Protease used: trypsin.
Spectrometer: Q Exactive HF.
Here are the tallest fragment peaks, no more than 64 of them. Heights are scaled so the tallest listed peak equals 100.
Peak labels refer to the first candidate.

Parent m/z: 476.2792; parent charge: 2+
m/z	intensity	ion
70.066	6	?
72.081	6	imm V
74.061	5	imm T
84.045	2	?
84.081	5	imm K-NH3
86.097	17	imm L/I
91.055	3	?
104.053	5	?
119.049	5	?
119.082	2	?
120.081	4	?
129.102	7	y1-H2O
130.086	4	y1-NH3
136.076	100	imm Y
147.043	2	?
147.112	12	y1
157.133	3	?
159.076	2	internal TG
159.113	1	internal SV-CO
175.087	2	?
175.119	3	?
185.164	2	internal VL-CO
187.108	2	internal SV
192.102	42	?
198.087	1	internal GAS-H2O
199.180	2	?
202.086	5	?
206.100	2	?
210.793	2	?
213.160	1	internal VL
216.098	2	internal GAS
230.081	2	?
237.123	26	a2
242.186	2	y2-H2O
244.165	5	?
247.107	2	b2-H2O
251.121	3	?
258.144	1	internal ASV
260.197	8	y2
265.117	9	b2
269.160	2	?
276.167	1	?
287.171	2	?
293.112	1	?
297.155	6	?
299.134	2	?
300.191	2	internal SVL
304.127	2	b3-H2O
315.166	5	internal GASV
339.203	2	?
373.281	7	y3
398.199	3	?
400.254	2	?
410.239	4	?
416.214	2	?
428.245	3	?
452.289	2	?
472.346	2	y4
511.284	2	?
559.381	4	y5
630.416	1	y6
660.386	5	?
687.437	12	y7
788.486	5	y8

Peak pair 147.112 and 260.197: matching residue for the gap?
The difference is 113.085, which corresponds to leucine or isoleucine (L/I), residue mass 113.084.

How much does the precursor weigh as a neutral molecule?
950.544 Da, i.e. (m/z − 1.00728) × 2.

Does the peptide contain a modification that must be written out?
No modifications to list.

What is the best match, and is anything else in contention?
YTGASVLLK 99%

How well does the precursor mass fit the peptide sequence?
Theory gives m/z 476.2791; the error is then +0.2 ppm.

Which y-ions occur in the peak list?
y1, y2, y3, y4, y5, y6, y7 and y8.

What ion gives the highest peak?
The ion observed at m/z 136.076 is imm Y. It represents the immonium ion of tyrosine.